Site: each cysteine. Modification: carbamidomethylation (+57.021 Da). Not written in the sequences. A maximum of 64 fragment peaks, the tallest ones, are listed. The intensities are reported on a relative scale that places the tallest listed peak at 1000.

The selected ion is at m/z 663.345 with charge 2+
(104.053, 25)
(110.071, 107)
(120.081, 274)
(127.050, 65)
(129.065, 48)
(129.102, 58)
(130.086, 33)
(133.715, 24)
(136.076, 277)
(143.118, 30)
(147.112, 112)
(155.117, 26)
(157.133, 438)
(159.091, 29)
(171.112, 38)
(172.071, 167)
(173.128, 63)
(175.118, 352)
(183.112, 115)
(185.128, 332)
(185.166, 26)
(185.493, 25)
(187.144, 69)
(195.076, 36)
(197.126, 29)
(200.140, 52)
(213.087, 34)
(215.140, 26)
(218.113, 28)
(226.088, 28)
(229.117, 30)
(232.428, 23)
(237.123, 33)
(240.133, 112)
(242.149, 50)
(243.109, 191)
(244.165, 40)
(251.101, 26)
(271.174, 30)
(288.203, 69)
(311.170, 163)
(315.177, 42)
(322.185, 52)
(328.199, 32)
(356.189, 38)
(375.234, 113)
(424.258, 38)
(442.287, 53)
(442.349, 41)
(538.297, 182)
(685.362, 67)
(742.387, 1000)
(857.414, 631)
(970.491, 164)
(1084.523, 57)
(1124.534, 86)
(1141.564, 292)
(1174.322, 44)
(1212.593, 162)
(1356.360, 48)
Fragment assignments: 742.387 (y6); 857.414 (y7); 157.133 (a2); 175.118 (y1); 185.128 (b2); 1141.564 (y10); 136.076 (imm. Y); 120.081 (imm. F); 243.109 (int AGN); 538.297 (y4); 172.071 (int GN); 970.491 (y8); 1212.593 (y11); 375.234 (y3); 1124.534 (y10-17); 288.203 (y2); 685.362 (y5); 1084.523 (y9); 242.149 (b3); 129.065 (int AG); 356.189 (b4); 328.199 (a4); 229.117 (int LD); 271.174 (y2-17); 251.101 (int YS)
Shortlist:
* LAGNLDGFYSIR (0.99)
Molecular formula: C60H92N16O18
Cleavages seen: 11 of 11
Stretches of unproven order: none

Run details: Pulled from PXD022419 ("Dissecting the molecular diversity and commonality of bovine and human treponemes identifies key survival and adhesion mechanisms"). Conditions of this sample: material: cell pellet. enzyme=trypsin. Run on Q Exactive.